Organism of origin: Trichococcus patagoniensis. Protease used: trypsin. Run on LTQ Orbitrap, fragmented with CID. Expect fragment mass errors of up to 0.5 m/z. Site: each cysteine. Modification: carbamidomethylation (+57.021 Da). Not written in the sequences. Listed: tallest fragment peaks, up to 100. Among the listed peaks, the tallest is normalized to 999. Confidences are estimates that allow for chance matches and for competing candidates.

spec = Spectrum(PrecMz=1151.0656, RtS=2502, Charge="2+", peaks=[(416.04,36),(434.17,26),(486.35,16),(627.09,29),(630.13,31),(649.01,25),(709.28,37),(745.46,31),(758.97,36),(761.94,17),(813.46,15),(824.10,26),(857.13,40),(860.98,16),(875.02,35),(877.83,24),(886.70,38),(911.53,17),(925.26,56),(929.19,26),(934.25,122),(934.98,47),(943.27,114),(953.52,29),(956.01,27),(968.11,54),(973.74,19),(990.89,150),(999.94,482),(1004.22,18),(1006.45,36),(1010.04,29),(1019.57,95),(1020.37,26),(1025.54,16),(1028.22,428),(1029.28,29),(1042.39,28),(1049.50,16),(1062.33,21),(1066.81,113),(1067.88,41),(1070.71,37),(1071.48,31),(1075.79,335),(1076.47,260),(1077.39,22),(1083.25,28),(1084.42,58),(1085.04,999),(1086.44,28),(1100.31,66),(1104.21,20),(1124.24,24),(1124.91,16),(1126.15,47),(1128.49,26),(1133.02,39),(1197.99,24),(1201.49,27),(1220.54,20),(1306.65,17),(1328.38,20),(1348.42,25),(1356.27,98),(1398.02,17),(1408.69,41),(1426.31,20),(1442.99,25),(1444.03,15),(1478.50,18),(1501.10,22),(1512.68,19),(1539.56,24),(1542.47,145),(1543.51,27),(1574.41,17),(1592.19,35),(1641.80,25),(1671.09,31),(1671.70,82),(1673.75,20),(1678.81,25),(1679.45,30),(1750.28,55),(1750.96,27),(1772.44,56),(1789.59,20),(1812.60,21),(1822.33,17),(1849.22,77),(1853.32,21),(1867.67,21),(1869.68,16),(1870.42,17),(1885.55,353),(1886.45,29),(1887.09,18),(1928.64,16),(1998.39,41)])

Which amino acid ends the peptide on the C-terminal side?
Asparagine, written N.

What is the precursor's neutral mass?
2300.117 Da, obtained as 2 × (m/z − 1.00728).

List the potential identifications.
1) HNTVVASDEM(+15.99)QQSVETILGLN: very high, 99%

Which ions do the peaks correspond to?
416.04 is y4; 434.17 is b4-18; 630.13 is y6; 709.28 is b7; 824.10 is b8; 925.26 is a9; 934.25 is b17-18(2+); 943.27 is b17(2+); 990.89 is b18-18(2+); 999.94 is b18(2+); 1019.57 is b19-18(2+) or b19-17(2+); 1028.22 is b19(2+); 1075.79 is b20-18(2+); 1083.25 is b10-17; 1085.04 is b20(2+); 1100.31 is b10; 1201.49 is y11; 1348.42 is y12; 1356.27 is b12; 1426.31 is b13-17; 1542.47 is b14; 1543.51 is b14 isotope; 1671.70 is b15; 1679.45 is y15; 1772.44 is b16; 1867.67 is b17-18; 1885.55 is b17; 1886.45 is b17 isotope

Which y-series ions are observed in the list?
y4, y6, y11, y12 and y15.

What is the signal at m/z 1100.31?
mz=1100.31; ion=b10; description=the first 10 residues (HNTVVASDEM), charge 1+

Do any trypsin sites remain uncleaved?
Missed cleavages: none.